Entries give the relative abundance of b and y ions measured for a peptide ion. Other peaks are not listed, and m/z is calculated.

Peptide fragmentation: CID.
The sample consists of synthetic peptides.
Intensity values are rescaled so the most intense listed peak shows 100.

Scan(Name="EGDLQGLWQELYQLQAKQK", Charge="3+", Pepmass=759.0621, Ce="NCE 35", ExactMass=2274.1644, MZ=[275.17,301.68,302.10,358.23,403.27,415.18,422.26,474.30,503.79,543.24,560.33,600.26,602.36,624.85,688.88,713.35,715.45,781.92,838.46,866.97,899.43,987.54,1006.57,1045.06,1065.04,1073.57,1156.53,1248.69,1269.61,1432.67,1560.73], h=[1,1,1,1,1,1,1,1,1,2,1,1,1,1,5,1,2,20,6,100,1,3,1,2,1,1,1,1,1,1,1], ion=["y2","y5(2+)","b3","y6(2+)","y3","b4","y7(2+)","y4","y8(2+)","b5","y9(2+)","b6","y5","y10(2+)","y11(2+)","b7","y6","y12(2+)","y13(2+)","y14(2+)","b8","y16(2+)","y8","y17(2+)","b18(2+)","y18(2+)","b10","y10","b11","b12","b13"])

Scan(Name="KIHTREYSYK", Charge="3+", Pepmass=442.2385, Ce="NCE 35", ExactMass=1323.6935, MZ=[147.11,199.11,242.19,280.64,310.18,318.70,345.16,379.25,383.22,397.21,423.21,464.75,473.74,480.29,508.27,542.26,560.27,589.80,598.81,636.39,689.31,946.46], h=[5,2,2,1,4,2,2,2,2,4,6,1,14,1,4,57,4,35,100,1,1,1], ion=["y1","y3(2+)","b2","y4(2+)","y2","b5(2+)","y5(2+)","b3","b6(2+)","y3","y6(2+)","b7(2+)","y7(2+)","b4","b8(2+)","y8(2+)","y4","b9(2+)","y9(2+)","b5","y5","y7"])

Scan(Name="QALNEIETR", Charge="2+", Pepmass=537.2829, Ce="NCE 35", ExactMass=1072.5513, MZ=[175.12,200.10,276.17,313.19,324.17,381.19,405.21,427.23,437.74,473.25,518.29,556.27,647.34,669.36,761.38,798.40,874.46,899.45,945.50], h=[5,7,44,10,1,11,100,4,22,5,82,4,43,4,42,4,27,2,3], ion=["y1","b2","y2","b3","y5(2+)","y6(2+)","y3","b4","y7(2+)","y8(2+)","y4","b5","y5","b6","y6","b7","y7","b8","y8"])